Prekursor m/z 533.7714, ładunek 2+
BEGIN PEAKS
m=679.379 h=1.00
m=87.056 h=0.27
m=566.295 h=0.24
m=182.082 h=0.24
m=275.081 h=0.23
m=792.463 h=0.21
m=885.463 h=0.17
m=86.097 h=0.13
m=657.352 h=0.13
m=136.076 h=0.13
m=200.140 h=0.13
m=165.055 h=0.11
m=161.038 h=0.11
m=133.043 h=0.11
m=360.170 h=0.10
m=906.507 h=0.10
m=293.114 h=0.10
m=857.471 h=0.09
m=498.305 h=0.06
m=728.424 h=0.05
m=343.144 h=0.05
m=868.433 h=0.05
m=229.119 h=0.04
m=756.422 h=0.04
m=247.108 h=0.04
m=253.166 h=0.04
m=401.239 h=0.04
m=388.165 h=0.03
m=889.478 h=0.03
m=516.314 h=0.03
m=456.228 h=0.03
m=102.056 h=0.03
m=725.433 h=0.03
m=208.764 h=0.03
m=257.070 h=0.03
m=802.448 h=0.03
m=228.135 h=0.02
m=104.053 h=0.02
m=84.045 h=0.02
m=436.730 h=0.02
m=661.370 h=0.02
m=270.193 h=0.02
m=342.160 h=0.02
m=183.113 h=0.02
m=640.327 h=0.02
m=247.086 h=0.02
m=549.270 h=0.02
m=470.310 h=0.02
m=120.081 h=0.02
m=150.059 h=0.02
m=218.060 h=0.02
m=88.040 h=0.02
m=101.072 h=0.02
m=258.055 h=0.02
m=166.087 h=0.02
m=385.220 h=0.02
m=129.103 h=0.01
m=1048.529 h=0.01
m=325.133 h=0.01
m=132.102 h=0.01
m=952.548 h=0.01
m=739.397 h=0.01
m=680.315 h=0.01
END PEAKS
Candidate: GCNILRVEY
Assignment confidence: 0.99
Explained intensity: 85% | Protein match: Thioredoxin-interacting protein (TXNIP, Q9H3M7) | Neutral mass: 1065.528 Da
Fragment ions: [(84.045, "imm. E-H2O"), (86.097, "imm. L/I"), (87.056, "imm. N"), (102.056, "imm. E"), (133.043, "a2"), (136.076, "imm. Y"), (161.038, "b2"), (182.082, "y1"), (200.140, "int NI-CO"), (218.060, "int CN"), (228.135, "int NI"), (229.119, "int VE"), (247.086, "a3"), (257.070, "b3-H2O"), (258.055, "b3-NH3"), (270.193, "int LR"), (275.081, "b3"), (293.114, "y2-H2O"), (360.170, "a4"), (385.220, "int RVE"), (388.165, "b4"), (498.305, "int LRVE"), (549.270, "y4-NH3"), (566.295, "y4"), (640.327, "b6-NH3"), (657.352, "b6"), (661.370, "y5-H2O"), (679.379, "y5"), (728.424, "a7"), (739.397, "b7-NH3"), (756.422, "b7"), (792.463, "y6"), (857.471, "a8"), (868.433, "b8-NH3"), (885.463, "b8"), (889.478, "y7-NH3"), (906.507, "y7")]

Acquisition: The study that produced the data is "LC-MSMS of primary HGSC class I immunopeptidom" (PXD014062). Biological source: Homo sapiens. Sample details: material: ovarian tumor tissue; clinical group: high-grade serous ovarian carcinoma; extract: MHC class I immunoprecipitated peptides (W6/32). Note that the peptides were measured with no protease digestion. MS used: Q Exactive HF.